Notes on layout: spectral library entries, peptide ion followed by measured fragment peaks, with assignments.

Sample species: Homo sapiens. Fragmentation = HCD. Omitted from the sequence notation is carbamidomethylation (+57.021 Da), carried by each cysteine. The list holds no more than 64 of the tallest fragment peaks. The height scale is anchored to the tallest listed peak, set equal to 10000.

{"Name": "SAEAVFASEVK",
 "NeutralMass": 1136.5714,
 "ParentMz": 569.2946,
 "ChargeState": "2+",
 "peaks": [[102.055, 2277, "immonium E"], [110.071, 427], [115.076, 833], [120.081, 2964, "immonium F"], [129.102, 1285, "y1-H2O"], [130.086, 1072, "y1-NH3"], [131.082, 10000, "a2"], [136.076, 1127], [147.113, 2035, "y1"], [155.081, 595], [159.076, 9668, "b2"], [173.092, 1166, "AE-CO internal"], [173.128, 3408], [183.076, 743, "AE-H2O internal"], [183.149, 735], [187.107, 505], [201.087, 3127, "AE internal"], [201.123, 1160, "EV-CO internal"], [217.081, 680, "SE internal"], [219.113, 627, "FA internal"], [219.149, 546, "VF-CO internal"], [229.118, 440, "EV internal"], [234.145, 537], [246.181, 2148, "y2"], [247.144, 457, "VF internal"], [254.150, 503], [265.118, 482], [270.108, 1194, "b3-H2O"], [272.124, 670, "AEA internal"], [288.118, 5708, "b3"], [300.156, 646, "EAV internal"], [306.145, 435, "FAS internal"], [316.150, 1066, "SEV internal"], [318.181, 681, "AVF internal"], [340.684, 432, "y6²⁺"], [341.147, 903, "b4-H2O"], [344.146, 544], [347.228, 439], [357.213, 723, "y3-H2O"], [359.156, 3667, "b4"], [375.222, 595, "y3"], [387.189, 756, "ASEV internal"], [413.203, 510], [417.175, 666], [429.213, 624], [430.229, 467, "a5"], [435.187, 1075, "FASE internal"], [440.216, 483, "b5-H2O"], [458.228, 523, "b5"], [462.256, 2947, "y4"], [516.244, 833], [533.293, 3604, "y5"], [534.253, 528], [544.264, 572], [575.339, 570], [587.279, 558, "b6-H2O"], [605.291, 545, "b6"], [680.361, 9937, "y6"], [690.366, 2554], [779.429, 5000, "y7"], [850.466, 4868, "y8"], [890.481, 1479], [961.497, 685, "y9-H2O"], [979.509, 3259, "y9"]]}
Confidence in the match: firm

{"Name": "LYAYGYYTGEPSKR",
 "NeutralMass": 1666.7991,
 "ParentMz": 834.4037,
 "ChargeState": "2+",
 "peaks": [[110.071, 1681], [120.080, 975], [129.102, 1604], [131.070, 684], [136.075, 10000, "immonium Y"], [143.117, 4475], [147.112, 717], [175.118, 3296, "y1"], [207.112, 1735, "YA-CO internal"], [219.087, 956], [221.091, 600, "YG internal"], [235.083, 348], [235.106, 1322, "YA internal"], [236.113, 705], [249.159, 7969, "a2"], [256.201, 3147], [264.108, 855], [277.154, 8398, "b2"], [284.196, 573], [292.128, 1259, "AYG internal"], [348.191, 4751, "b3"], [353.149, 341], [355.067, 549], [367.201, 559], [384.154, 836, "YGY internal"], [385.216, 573], [392.168, 1179], [405.211, 869], [427.196, 649], [455.191, 845, "YAYG internal"], [466.233, 884], [469.240, 615, "y8²⁺"], [470.270, 873, "y4-NH3"], [487.298, 4482, "y4"], [523.251, 659], [540.276, 552, "a5"], [568.274, 624, "b5"], [579.284, 994, "y10²⁺"], [611.294, 683], [656.357, 638], [660.812, 1299, "y11²⁺"], [673.361, 3376, "y6"], [696.328, 771, "y12²⁺"], [696.830, 798, "y12²⁺ isotope"], [774.408, 4043, "y7"], [777.854, 594], [832.497, 1197], [888.473, 1168], [937.472, 5420, "y8"], [993.462, 343], [1000.387, 731], [1048.972, 591], [1057.989, 1259], [1100.534, 2343, "y9"], [1111.537, 644], [1114.523, 801], [1157.556, 6147, "y10"], [1163.465, 1193], [1276.534, 842], [1320.621, 2588, "y11"], [1322.600, 350], [1391.650, 2500, "y12"], [1393.643, 652], [1404.609, 665]]}
Confidence in the match: firm

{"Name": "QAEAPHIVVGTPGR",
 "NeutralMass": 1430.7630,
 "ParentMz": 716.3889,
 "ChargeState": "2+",
 "peaks": [[110.071, 1196, "immonium H"], [129.102, 2788], [136.076, 1976], [141.102, 1588], [143.118, 1138], [147.113, 2285], [155.081, 2188], [172.108, 1160, "a2"], [175.119, 2737, "y1"], [183.076, 1147, "b2-NH3"], [197.128, 1593], [200.103, 1175, "b2"], [207.124, 1327], [212.103, 1537], [215.139, 1550], [233.128, 4685], [235.118, 3777], [235.144, 1572], [242.149, 2515], [244.165, 1853], [246.181, 1476], [249.160, 1134], [261.123, 10000], [263.139, 1237], [297.191, 1434], [300.155, 1110], [311.134, 2345, "b3-H2O"], [312.118, 1870, "b3-NH3"], [312.166, 1678, "y3-NH3"], [317.218, 2072], [329.146, 2646, "b3"], [329.192, 1417, "y3"], [343.161, 3428], [357.176, 2515], [374.206, 2991], [382.172, 2397, "b4-H2O"], [432.243, 1887], [456.243, 1470], [468.273, 2864, "y9²⁺"], [470.258, 2766], [487.261, 3364, "y5"], [502.263, 2231], [516.795, 2025, "y10²⁺"], [545.326, 1311], [546.327, 1365], [578.295, 1479], [586.330, 3867, "y6"], [601.329, 1128], [617.261, 1422, "b6-NH3"], [685.397, 7544, "y7"], [698.368, 1578], [702.347, 1482], [707.382, 4495, "prec-H2O²⁺"], [730.338, 1161], [759.364, 1838], [760.374, 2411], [798.481, 6143, "y8"], [887.417, 1698], [888.429, 2634], [935.539, 2720, "y9"], [1032.570, 8877], [1103.604, 2079], [1188.588, 1412], [1232.634, 1763]]}
Confidence in the match: firm

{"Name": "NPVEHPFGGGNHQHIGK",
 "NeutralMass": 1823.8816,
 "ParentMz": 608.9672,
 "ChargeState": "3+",
 "peaks": [[120.081, 580, "immonium F"], [129.102, 2333, "y1-H2O"], [130.087, 878, "y1-NH3"], [136.076, 832], [147.113, 1024, "y1"], [158.118, 898], [167.056, 495], [169.134, 688], [175.119, 1019], [184.109, 510, "a2"], [204.135, 2026, "y2"], [212.104, 805, "b2"], [219.174, 1205], [221.104, 526], [235.121, 712], [239.095, 2007], [249.098, 986], [267.109, 1048], [277.118, 937], [285.010, 891], [294.143, 764, "b3-NH3"], [299.062, 1953], [303.178, 718], [311.172, 816, "b3"], [317.220, 1163, "y3"], [355.070, 10000], [373.081, 596], [415.037, 814], [418.994, 672], [440.225, 529], [454.276, 726, "y4"], [466.214, 1039], [469.265, 726], [474.191, 692], [495.720, 945], [500.245, 596], [549.282, 516, "a5"], [564.951, 615], [565.284, 888], [570.953, 1803, "y16³⁺"], [577.268, 735, "b5"], [578.284, 540], [582.333, 514, "y5"], [583.614, 1041], [592.286, 558], [597.622, 703], [603.625, 715], [616.306, 675, "y12-NH3²⁺"], [624.816, 3435, "y12²⁺"], [684.338, 942], [693.347, 689, "y13²⁺"], [740.353, 503], [748.861, 1008, "y14-H2O²⁺"], [749.362, 1039, "y14-NH3²⁺"], [754.850, 502, "b14²⁺"], [757.869, 711, "y14²⁺"], [758.372, 859, "y14²⁺ isotope"], [807.407, 999, "y15²⁺"], [812.393, 494], [812.896, 604], [860.374, 531], [1004.508, 979, "y10"], [1045.499, 523], [1248.626, 1126, "y12"]]}
Confidence in the match: firm

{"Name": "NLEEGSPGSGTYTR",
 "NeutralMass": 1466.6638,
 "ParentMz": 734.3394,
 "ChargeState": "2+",
 "peaks": [[137.535, 131], [139.229, 106], [183.113, 280], [199.768, 126], [200.140, 2771, "a2"], [228.135, 3738, "b2"], [231.857, 140], [243.134, 154, "LE internal"], [259.092, 267, "EE internal"], [270.608, 179], [294.953, 407], [305.313, 189], [357.178, 1869, "b3"], [385.135, 278], [387.071, 219], [419.182, 186], [419.706, 305, "y8²⁺"], [420.208, 380], [486.219, 1545, "b4"], [526.223, 259], [585.260, 192], [597.299, 720, "y5"], [611.772, 240, "y12-H2O²⁺"], [612.262, 1164, "b6-H2O"], [613.252, 837, "b6-NH3"], [620.773, 1284, "y12²⁺"], [630.269, 1583, "b6"], [684.331, 248, "y6"], [689.540, 203], [717.323, 238], [725.335, 1868, "prec-H2O²⁺"], [741.354, 276, "y7"], [838.406, 10000, "y8"], [838.566, 354], [925.431, 1309, "y9"], [926.452, 302], [976.471, 207], [982.461, 4150, "y10"], [1093.490, 279, "y11-H2O"], [1111.503, 3508, "y11"], [1223.543, 291], [1240.547, 2537, "y12"], [1439.040, 217]]}
Confidence in the match: firm